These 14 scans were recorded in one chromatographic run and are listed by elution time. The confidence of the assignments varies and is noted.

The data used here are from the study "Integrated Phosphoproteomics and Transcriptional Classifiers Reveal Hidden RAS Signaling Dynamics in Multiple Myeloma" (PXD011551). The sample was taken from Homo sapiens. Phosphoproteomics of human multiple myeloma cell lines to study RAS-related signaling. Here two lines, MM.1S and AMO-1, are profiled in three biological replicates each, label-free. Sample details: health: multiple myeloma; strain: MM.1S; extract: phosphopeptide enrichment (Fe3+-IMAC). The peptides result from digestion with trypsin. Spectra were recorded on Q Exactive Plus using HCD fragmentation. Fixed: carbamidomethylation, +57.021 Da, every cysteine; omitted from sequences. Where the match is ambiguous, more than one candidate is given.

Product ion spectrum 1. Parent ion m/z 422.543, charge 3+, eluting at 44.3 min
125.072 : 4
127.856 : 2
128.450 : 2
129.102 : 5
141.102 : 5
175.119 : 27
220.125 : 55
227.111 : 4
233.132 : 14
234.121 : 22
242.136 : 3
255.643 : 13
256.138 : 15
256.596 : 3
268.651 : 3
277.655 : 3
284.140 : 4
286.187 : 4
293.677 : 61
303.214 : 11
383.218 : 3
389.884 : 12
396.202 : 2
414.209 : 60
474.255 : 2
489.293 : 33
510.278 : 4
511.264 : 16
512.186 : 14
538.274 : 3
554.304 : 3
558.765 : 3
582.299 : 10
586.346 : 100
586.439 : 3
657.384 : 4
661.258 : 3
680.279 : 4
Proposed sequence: SRTS(+79.97)PAPWKR (more likely than not, 75%) / SRT(+79.97)SPAPWKR (less likely, 15%) / S(+79.97)RTSPAPWKR (less likely, 5%)
Too few site-determining ions to place the modification firmly.
From protein: Serine/arginine repetitive matrix protein 2 (SRRM2, Q9UQ35)
Matched peaks for the first candidate: 586.346: y4+; 293.677: y4++; 414.209: b4-H3PO4+; 489.293: y3+; 175.119: y1+; 511.264: b5-H3PO4+; 256.138: b5-H3PO4++; 512.186: b4+; 389.884: precursor-H3PO4+++; 303.214: y2+; 582.299: b6-H3PO4+; 657.384: y5+; 286.187: y2-NH3+; 284.140: internal PW; 680.279: b6+; 227.111: b2-NH3+; 256.596: b4++

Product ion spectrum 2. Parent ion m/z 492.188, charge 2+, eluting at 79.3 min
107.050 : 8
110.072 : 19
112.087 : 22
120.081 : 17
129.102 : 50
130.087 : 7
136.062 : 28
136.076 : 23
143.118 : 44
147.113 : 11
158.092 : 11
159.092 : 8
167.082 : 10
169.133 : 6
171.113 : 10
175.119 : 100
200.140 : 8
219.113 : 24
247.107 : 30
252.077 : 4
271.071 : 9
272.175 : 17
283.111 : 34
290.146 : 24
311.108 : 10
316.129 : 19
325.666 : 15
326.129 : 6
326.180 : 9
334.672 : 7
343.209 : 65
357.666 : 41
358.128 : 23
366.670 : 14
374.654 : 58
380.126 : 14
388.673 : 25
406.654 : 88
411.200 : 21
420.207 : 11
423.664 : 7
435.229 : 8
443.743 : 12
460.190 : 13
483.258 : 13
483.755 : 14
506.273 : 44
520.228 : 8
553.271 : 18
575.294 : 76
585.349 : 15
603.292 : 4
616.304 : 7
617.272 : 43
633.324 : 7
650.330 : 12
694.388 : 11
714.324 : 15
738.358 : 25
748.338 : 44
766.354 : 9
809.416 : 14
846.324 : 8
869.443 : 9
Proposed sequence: M(+15.99)YS(+79.97)YPAR (almost certain, 99%)
PTMs: oxidation on M1 and phosphorylation on S3 | Chemical formula: C40H59N10O15PS | Backbone bonds with an ion: 4 of 6 | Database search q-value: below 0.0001 | From protein: Heterogeneous nuclear ribonucleoproteins C1/C2 (HNRNPC, P07910) | Order not fixed by the main ion series: M1-Y2, P5-A6
Matched peaks: 175.119: y1+; 575.294: y5-H3PO4+; 343.209: y3+; 506.273: y4+; 283.111: a2+; 247.107: b2-CH4SO+; 738.358: y6-H3PO4+; 136.076: immonium Y; 112.087: immonium R-NH3; 380.126: b3-H3PO4+; 460.190: precursor-CH4SO++; 158.092: y1-NH3+; 311.108: b2+; 326.180: y3-NH3+

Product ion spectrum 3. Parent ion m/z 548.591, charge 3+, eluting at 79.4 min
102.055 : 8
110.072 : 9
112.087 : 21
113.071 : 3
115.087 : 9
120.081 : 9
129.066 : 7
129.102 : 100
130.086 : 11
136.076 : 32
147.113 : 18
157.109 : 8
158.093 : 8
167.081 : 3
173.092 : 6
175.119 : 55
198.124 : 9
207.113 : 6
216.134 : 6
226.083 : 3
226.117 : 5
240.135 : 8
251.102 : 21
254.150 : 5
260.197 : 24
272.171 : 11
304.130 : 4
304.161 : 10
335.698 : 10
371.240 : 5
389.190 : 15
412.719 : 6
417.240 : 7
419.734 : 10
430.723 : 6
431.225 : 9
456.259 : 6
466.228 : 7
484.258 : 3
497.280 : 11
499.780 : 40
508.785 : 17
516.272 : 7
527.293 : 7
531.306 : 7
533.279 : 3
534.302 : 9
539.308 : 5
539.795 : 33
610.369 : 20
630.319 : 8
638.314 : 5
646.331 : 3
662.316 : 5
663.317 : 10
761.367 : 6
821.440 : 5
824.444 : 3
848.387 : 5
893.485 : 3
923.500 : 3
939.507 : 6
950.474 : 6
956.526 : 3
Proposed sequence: SKGKDS(+79.97)LSDDGVDLK (more likely than not, 70%) / SKGKDSLS(+79.97)DDGVDLK (less likely, 10%) / S(+79.97)KGKDSLSDDGVDLK (less likely, 10%)
Too few site-determining ions to place the modification firmly.
From protein: Tyrosine-protein kinase Lyn (LYN, P07948)
Matched peaks for the first candidate: 129.102: y1-H2O+; 260.197: y2+; 147.113: y1+; 130.086: y1-NH3+; 198.124: b2-H2O+; 516.272: b5+; 531.306: y5+; 761.367: y7+; 216.134: b2+; 848.387: y8+; 646.331: y6+

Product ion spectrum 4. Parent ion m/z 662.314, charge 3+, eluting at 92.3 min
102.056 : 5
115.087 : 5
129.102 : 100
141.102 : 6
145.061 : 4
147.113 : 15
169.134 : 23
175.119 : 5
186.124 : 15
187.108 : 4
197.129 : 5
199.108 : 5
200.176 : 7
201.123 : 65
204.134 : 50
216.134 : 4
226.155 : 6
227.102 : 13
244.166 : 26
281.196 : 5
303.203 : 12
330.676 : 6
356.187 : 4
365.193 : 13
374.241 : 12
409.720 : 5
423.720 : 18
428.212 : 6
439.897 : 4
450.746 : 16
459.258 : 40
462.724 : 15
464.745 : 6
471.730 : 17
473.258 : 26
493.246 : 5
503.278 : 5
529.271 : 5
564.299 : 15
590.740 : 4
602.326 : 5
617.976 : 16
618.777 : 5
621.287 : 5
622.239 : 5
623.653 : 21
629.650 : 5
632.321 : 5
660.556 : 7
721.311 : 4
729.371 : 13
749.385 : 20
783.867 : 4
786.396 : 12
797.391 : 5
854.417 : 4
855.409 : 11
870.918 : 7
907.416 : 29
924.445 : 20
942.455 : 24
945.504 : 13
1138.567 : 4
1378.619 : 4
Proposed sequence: KFSKEEPVSS(+79.97)GPEEAVGK (highly likely, 90%) / KFSKEEPVS(+79.97)SGPEEAVGK (less likely, 10%)
Too few site-determining ions to place the modification firmly.
PTMs: phosphorylation on S10 | Chemical formula: C83H134N21O33P | Backbone bonds with an ion: 11 of 17 | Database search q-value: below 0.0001 | From protein: Nucleolar protein 56 (NOP56, O00567) | Order not fixed by the main ion series: K1-E6, S9-S10
Matched peaks for the first candidate: 129.102: y1-H2O+; 204.134: y2+; 473.258: b8++; 942.455: y10-H3PO4+; 749.385: b6+; 423.720: b7++; 471.730: y10-H3PO4++; 147.113: y1+; 186.124: y2-H2O+; 945.504: b8+; 365.193: y7++; 729.371: y7+; 374.241: y4+; 786.396: y8+; 303.203: y3+; 855.409: y9-H3PO4+; 870.918: b17-H3PO4++; 428.212: y9-H3PO4++; 464.745: b8-NH3++; 503.278: y5+; 632.321: y6+; 602.326: b5-H2O+; 618.777: y12++; 102.056: immonium E; 629.650: precursor-H3PO4+++; 1138.567: y12-H3PO4+; 187.108: y2-NH3+; 356.187: y7-H2O++

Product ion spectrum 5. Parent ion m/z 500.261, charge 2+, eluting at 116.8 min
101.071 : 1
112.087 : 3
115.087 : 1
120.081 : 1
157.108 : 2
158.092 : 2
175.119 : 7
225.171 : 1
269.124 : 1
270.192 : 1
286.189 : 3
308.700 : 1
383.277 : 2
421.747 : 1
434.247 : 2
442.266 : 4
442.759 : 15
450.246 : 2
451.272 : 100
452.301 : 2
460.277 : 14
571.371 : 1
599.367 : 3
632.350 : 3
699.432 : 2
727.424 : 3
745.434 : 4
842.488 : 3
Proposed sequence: RLLS(+79.97)FQR (almost certain, 99%)
PTMs: phosphorylation on S4 | Chemical formula: C41H71N14O13P | Backbone bonds with an ion: 4 of 6 | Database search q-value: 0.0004 | Order not fixed by the main ion series: R1-L2, F5-Q6
Matched peaks: 451.272: precursor-H3PO4++; 175.119: y1+; 745.434: y6-H3PO4+; 727.424: b6-H3PO4+; 599.367: b5-H3PO4+; 632.350: y5-H3PO4+; 112.087: immonium R-NH3; 158.092: y1-NH3+; 157.108: y1-H2O+; 450.246: y3+; 452.301: b4-H3PO4+; 383.277: b3+; 120.081: immonium F; 101.071: immonium Q; 270.192: b2+

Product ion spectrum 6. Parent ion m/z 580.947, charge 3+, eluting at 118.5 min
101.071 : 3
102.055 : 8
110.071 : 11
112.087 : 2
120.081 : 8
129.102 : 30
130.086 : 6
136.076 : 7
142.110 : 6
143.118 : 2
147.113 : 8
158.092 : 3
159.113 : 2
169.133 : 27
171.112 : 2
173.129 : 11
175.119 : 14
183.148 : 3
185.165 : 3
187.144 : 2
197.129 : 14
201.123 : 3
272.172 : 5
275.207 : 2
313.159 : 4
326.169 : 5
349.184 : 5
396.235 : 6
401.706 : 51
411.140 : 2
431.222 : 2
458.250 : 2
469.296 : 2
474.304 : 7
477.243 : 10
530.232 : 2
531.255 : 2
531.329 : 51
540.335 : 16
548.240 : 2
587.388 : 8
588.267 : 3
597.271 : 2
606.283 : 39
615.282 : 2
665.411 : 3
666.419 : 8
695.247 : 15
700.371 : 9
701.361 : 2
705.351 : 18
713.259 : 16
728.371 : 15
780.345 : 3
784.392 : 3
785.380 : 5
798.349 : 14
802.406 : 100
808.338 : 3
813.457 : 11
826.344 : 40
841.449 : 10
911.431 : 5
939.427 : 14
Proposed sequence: RS(+79.97)SGTSGLLPVEQSSR (about even, 45%) / RSS(+79.97)GTSGLLPVEQSSR (less likely, 35%) / RSSGT(+79.97)SGLLPVEQSSR (less likely, 10%)
Too few site-determining ions to place the modification firmly.
From protein: cGMP-inhibited 3',5'-cyclic phosphodiesterase 3B (PDE3B, Q13370)
Matched peaks for the first candidate: 802.406: y7+; 401.706: y7++; 826.344: b8+; 606.283: y5+; 169.133: internal PV-CO; 705.351: y6+; 713.259: b7+; 695.247: b7-H2O+; 728.371: b8-H3PO4+; 175.119: y1+; 798.349: a8+; 197.129: internal PV; 939.427: b9+; 841.449: b9-H3PO4+; 477.243: y4+; 700.371: y14-H2O++; 102.055: immonium E; 911.431: a9+; 785.380: y7-NH3+; 349.184: y3+; 326.169: internal PVE; 313.159: b3-H3PO4+; 101.071: immonium Q; 588.267: y5-H2O+; 158.092: y1-NH3+; 784.392: y7-H2O+; 808.338: b8-H2O+; 112.087: immonium R-NH3; 615.282: b7-H3PO4+; 171.112: internal GL; 411.140: b3+; 458.250: y8++; 143.118: internal GL-CO

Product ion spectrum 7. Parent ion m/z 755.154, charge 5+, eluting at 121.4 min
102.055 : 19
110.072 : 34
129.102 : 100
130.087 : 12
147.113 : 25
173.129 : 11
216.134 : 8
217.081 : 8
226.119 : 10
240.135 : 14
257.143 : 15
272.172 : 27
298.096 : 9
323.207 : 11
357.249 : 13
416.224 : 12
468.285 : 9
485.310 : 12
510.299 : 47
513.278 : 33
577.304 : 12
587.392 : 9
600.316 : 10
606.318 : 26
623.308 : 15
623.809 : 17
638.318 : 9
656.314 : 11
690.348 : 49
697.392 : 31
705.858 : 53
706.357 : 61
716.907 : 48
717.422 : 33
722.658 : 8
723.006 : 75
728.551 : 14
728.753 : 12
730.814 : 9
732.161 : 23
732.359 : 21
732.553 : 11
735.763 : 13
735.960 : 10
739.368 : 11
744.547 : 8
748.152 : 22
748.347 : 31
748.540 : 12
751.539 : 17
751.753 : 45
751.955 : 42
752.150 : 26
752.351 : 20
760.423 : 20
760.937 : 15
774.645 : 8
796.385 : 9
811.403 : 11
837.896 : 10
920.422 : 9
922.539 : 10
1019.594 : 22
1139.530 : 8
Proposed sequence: ESEKS(+79.97)LENETLNKEEDCHSPTSKPPKPDQPLK (more likely than not, 65%) / ESEKSLENET(+79.97)LNKEEDCHSPTSKPPKPDQPLK (less likely, 10%) / ES(+79.97)EKSLENETLNKEEDCHSPTSKPPKPDQPLK (less likely, 10%)
Too few site-determining ions to place the modification firmly.
From protein: Eukaryotic translation initiation factor 4B (EIF4B, P23588)
Matched peaks for the first candidate: 129.102: y1-H2O+; 716.907: y13++; 510.299: y9++; 751.753: precursor-NH3^5; 751.955: precursor-NH3^5 isotope; 110.072: immonium H; 697.392: y6+; 752.150: precursor-NH3^5 2nd isotope; 606.318: y16+++; 147.113: y1+; 1019.594: y9+; 752.351: precursor-NH3^5 3rd isotope; 760.423: y14++; 102.055: a1+; 751.539: precursor-H2O^5; 357.249: y3+; 485.310: y4+; 130.087: y1-NH3+; 656.314: b6-H3PO4+; 811.403: y21+++; 323.207: internal KPP; 922.539: y8+; 468.285: y4-NH3+; 217.081: b2+

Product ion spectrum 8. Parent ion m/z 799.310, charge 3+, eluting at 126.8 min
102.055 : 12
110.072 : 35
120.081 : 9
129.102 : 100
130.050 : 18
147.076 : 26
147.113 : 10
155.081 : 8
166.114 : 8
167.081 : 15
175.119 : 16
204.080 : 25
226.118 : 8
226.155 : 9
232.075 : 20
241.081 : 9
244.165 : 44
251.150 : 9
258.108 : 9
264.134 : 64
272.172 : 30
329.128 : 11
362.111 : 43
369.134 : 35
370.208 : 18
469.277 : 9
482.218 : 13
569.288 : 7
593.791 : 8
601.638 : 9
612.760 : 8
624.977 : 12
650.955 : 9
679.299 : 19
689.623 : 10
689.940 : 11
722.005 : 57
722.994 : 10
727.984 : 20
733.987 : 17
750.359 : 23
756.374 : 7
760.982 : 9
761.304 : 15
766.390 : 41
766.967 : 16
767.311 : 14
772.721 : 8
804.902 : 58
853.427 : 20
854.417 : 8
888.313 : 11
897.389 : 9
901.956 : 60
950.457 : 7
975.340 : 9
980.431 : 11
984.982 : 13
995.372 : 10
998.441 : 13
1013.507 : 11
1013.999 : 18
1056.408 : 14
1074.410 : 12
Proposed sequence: CAHLCMDSVKTS(+79.97)DDEVGS(+79.97)PK (highly likely, 85%) / CAHLCMDSVKT(+79.97)SDDEVGS(+79.97)PK (less likely, 15%)
Too few site-determining ions to place the modification firmly.
PTMs: phosphorylation on S12 and phosphorylation on S18 | Chemical formula: C89H148N26O41P2S3 | Backbone bonds with an ion: 8 of 19 | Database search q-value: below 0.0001 | From protein: Aftiphilin (AFTPH, Q6ULP2) | Order not fixed by the main ion series: C1-A2, C5-D7, K10-S18
Matched peaks for the first candidate: 129.102: y1-H2O+; 244.165: y2+; 110.072: immonium H; 369.134: b3+; 204.080: a2+; 232.075: b2+; 370.208: y4-H3PO4+; 1056.408: b9-H2O+; 482.218: b4+; 1074.410: b9+; 102.055: immonium E; 888.313: b7+; 995.372: y9-H3PO4+; 147.113: y1+; 226.155: y2-H2O+; 975.340: b8+; 469.277: y5-H3PO4+; 612.760: y11-H3PO4++

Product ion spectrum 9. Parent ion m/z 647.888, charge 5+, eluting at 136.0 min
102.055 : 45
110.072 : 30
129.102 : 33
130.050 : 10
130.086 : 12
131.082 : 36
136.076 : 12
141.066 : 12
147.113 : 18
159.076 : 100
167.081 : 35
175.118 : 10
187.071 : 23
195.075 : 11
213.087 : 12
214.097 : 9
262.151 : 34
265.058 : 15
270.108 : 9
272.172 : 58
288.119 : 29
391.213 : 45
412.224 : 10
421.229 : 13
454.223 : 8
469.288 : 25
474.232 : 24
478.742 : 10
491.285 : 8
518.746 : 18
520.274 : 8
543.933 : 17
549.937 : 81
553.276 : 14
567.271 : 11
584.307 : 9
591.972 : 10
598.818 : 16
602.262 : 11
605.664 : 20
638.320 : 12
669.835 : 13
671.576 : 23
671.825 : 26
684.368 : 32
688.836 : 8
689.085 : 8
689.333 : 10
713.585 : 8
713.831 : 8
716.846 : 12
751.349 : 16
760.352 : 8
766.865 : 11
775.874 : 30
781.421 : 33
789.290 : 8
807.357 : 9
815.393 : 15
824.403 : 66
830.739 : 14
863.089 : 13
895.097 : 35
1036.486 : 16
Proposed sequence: TGEPS(+79.97)PPHDILHEPPDVVS(+79.97)DDEKDHGKK (highly likely, 90%)
PTMs: phosphorylation on S5 and phosphorylation on S19 | Chemical formula: C132H205N37O54P2 | Backbone bonds with an ion: 6 of 27 | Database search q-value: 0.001 | From protein: RalA-binding protein 1 (RALBP1, Q15311) | Order not fixed by the main ion series: T1-G2, P4-D20, E22-D24, H25-K27
Matched peaks: 159.076: b2+; 824.403: y15-H3PO4++; 102.055: immonium E; 131.082: a2+; 129.102: y1-H2O+; 775.874: y14-H3PO4++; 110.072: immonium H; 288.119: b3+; 469.288: y4+; 147.113: y1+; 669.835: y12-H3PO4++; 421.229: y7++; 130.086: y1-NH3+; 141.066: b2-H2O+; 412.224: y7-H2O++; 478.742: y8++; 270.108: b3-H2O+

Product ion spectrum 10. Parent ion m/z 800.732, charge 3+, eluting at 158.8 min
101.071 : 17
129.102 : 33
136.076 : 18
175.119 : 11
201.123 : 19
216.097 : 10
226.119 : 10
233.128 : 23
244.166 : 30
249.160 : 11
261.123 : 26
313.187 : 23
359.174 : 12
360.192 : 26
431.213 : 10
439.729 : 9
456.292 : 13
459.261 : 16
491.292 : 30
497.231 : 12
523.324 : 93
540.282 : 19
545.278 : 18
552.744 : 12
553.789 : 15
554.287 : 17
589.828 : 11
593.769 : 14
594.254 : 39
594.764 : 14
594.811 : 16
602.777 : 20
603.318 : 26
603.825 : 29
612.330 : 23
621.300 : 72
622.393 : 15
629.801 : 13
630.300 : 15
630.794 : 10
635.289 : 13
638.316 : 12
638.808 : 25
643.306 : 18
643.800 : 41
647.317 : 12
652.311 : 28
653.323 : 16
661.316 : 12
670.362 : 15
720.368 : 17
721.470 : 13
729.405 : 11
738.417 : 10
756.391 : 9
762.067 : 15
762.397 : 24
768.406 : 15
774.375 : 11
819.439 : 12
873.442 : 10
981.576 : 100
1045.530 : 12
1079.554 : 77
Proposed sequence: QSTKRS(+79.97)PQQTVPYVVPLS(+79.97)PK (more likely than not, 80%) / QST(+79.97)KRSPQQTVPYVVPLS(+79.97)PK (less likely, 15%)
Too few site-determining ions to place the modification firmly.
From protein: Sex comb on midleg-like protein 2 (SCML2, Q9UQR0)
Matched peaks for the first candidate: 981.576: y9-H3PO4+; 523.324: y5-H3PO4+; 1079.554: y9+; 621.300: y5+; 129.102: y1-H2O+; 244.166: y2+; 491.292: y9-H3PO4++; 652.311: b11-H2O++; 360.192: internal VPY; 261.123: internal PY; 233.128: internal PY-CO; 313.187: y3-H3PO4+; 612.330: b11-H3PO4++; 602.777: b10-H2O++; 201.123: internal TV; 540.282: y9++; 136.076: immonium Y; 720.368: y6+; 101.071: a1+; 459.261: internal VPYV; 768.406: y13++; 670.362: b6-H3PO4+; 622.393: y6-H3PO4+; 721.470: y7-H3PO4+; 661.316: b11++; 497.231: b8++; 819.439: y7+; 552.744: b9-NH3++; 226.119: internal PQ; 216.097: b2+

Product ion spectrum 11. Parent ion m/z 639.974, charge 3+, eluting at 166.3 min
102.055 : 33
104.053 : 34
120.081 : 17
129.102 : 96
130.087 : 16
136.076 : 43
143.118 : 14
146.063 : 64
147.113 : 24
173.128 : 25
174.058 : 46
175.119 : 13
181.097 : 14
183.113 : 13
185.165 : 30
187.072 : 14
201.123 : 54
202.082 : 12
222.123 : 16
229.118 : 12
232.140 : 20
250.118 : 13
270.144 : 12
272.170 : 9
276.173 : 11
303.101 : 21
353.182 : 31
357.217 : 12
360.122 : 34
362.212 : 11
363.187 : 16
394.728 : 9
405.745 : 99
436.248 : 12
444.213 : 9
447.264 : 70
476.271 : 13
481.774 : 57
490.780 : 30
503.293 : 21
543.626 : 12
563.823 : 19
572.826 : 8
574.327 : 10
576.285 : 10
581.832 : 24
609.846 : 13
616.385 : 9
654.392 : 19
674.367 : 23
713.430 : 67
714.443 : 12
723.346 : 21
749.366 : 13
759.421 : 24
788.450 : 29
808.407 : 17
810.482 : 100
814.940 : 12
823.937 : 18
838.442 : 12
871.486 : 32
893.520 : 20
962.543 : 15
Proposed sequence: (+42.01)-MEGISNFKT(+79.97)PSKLSEK (almost certain, 99%)
PTMs: acetylation on the N-terminus and phosphorylation on T9 | Chemical formula: C80H133N20O30PS | Backbone bonds with an ion: 7 of 15 | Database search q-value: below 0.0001 | From protein: Lymphokine-activated killer T-cell-originated protein kinase (PBK, Q96KB5) | Order not fixed by the main ion series: I4-T9, P10-K12, S14-E15
Matched peaks: 129.102: y1-H2O+; 146.063: a1+; 174.058: b1+; 360.122: b3+; 104.053: immonium M; 102.055: immonium E; 871.486: y8-H3PO4+; 788.450: y7+; 759.421: y14-H3PO4++; 147.113: y1+; 674.367: y6-NH3+; 303.101: b2+; 823.937: y15-H3PO4++; 120.081: immonium F; 808.407: y14++; 363.187: y3+; 130.087: y1-NH3+; 476.271: y4+; 436.248: y8-H3PO4++; 394.728: y7++

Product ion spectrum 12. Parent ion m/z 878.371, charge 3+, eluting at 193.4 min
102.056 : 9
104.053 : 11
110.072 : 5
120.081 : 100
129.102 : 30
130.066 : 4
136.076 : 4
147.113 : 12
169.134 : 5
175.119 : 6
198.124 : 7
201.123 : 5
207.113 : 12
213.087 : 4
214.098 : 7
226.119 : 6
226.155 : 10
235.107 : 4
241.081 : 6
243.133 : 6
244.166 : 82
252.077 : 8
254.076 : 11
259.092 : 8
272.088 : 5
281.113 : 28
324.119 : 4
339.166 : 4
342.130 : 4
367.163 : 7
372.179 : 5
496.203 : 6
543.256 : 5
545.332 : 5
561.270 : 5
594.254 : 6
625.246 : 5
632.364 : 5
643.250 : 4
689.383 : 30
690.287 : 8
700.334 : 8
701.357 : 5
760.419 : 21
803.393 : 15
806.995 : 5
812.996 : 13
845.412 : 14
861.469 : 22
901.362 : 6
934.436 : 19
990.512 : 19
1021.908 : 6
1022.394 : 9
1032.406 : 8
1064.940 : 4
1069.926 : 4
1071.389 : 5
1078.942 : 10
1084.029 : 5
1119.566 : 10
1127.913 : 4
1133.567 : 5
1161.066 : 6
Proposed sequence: SFS(+79.97)KEELMSS(+79.97)DLEETAGSTSIPK (about even, 50%) / SFS(+79.97)KEELMS(+79.97)SDLEETAGSTSIPK (less likely, 35%) / S(+79.97)FSKEELMSS(+79.97)DLEETAGSTSIPK (less likely, 5%) / S(+79.97)FSKEELMS(+79.97)SDLEETAGSTSIPK (less likely, 5%)
Too few site-determining ions to place the modification firmly.
From protein: Nucleolar protein 56 (NOP56, O00567)
Matched peaks for the first candidate: 120.081: immonium F; 244.166: y2+; 689.383: y7+; 129.102: y1-H2O+; 861.469: y9+; 760.419: y8+; 990.512: y10+; 934.436: b8-H3PO4+; 803.393: b7-H3PO4+; 147.113: y1+; 207.113: a2+; 104.053: immonium M; 1119.566: y11+; 226.155: y2-H2O+; 102.056: immonium E; 259.092: internal EE; 1032.406: b8+; 901.362: b7+; 243.133: internal EL; 241.081: internal EE-H2O; 561.270: b5-H3PO4+; 545.332: y5+; 632.364: y6+; 372.179: internal EEL; 201.123: internal SI; 235.107: b2+

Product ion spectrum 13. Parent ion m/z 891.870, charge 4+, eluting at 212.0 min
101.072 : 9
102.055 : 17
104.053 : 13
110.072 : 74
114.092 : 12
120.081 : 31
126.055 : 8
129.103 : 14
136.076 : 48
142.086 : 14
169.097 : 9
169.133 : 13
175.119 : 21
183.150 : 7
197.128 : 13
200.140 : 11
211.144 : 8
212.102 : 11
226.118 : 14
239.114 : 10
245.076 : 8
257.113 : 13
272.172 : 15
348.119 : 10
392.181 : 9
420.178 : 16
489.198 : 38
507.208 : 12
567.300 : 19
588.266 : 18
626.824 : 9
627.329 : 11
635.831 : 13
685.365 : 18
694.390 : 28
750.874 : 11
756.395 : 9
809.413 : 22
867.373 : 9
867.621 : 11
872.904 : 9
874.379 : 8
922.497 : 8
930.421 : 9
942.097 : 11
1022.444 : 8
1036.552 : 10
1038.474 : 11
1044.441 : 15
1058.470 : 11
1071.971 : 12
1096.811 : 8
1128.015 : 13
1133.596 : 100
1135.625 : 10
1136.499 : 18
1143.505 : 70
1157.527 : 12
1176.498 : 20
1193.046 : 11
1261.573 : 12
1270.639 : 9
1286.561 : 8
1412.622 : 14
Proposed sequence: VDYS(+79.97)VWDHIEVS(+79.97)DDEDETHPNIDTASLFR (highly likely, 85%) / VDY(+79.97)SVWDHIEVS(+79.97)DDEDETHPNIDTASLFR (less likely, 15%)
Too few site-determining ions to place the modification firmly.
PTMs: phosphorylation on S4 and phosphorylation on S12 | Chemical formula: C148H216N38O61P2 | Backbone bonds with an ion: 10 of 28 | From protein: Hsp90 co-chaperone Cdc37 (CDC37, Q16543) | Order not fixed by the main ion series: V1-D13, E15-D16, E17-T18, T24-F28
Matched peaks for the first candidate: 1133.596: y10+; 110.072: immonium H; 136.076: immonium Y; 120.081: immonium F; 694.390: y6+; 809.413: y7+; 175.119: y1+; 1176.498: y20-H2O++; 567.300: y10++; 1136.499: y20-H3PO4++; 102.055: immonium E; 635.831: y11++; 1071.971: y19-H3PO4++; 1261.573: y22-H3PO4++; 867.621: precursor-H3PO4++++ isotope; 750.874: y13++; 627.329: y11-H2O++ isotope; 1193.046: y21-H3PO4++; 212.102: internal PN; 1036.552: y9+; 239.114: internal TH; 930.421: y16++; 1270.639: y11+; 872.904: y15++; 867.373: precursor-H3PO4++++; 626.824: y11-H2O++; 1022.444: y18-H3PO4++; 922.497: y8+; 245.076: internal DE

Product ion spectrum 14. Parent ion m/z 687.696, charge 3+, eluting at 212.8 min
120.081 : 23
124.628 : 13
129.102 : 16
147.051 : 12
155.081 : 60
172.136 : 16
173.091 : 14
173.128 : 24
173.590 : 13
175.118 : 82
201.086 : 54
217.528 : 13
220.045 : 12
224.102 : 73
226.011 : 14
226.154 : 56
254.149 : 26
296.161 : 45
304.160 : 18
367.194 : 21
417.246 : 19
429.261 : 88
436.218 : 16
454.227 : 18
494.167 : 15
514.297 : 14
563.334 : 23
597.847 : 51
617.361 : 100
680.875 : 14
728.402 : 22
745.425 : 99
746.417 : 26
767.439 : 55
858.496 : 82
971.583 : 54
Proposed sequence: EALASLPSS(+79.97)PGLLQSLLER (highly likely, 90%) / EALASLPS(+79.97)SPGLLQSLLER (less likely, 5%)
Too few site-determining ions to place the modification firmly.
PTMs: phosphorylation on S9 | Chemical formula: C87H150N23O32P | Backbone bonds with an ion: 9 of 18 | From protein: Lysine-specific demethylase 5C (KDM5C, P41229) | Order not fixed by the main ion series: E1-A2, L3-S9, P10-G11, S15-L16
Matched peaks for the first candidate: 617.361: y5+; 745.425: y6+; 175.118: y1+; 858.496: y7+; 155.081: internal PG; 971.583: y8+; 201.086: b2+; 597.847: y11-H3PO4++; 296.161: b3-H2O+; 746.417: y14-H3PO4++; 563.334: y10++; 728.402: y6-NH3+; 367.194: b4-H2O+; 417.246: y3+; 304.160: y2+; 454.227: b5-H2O+; 173.091: a2+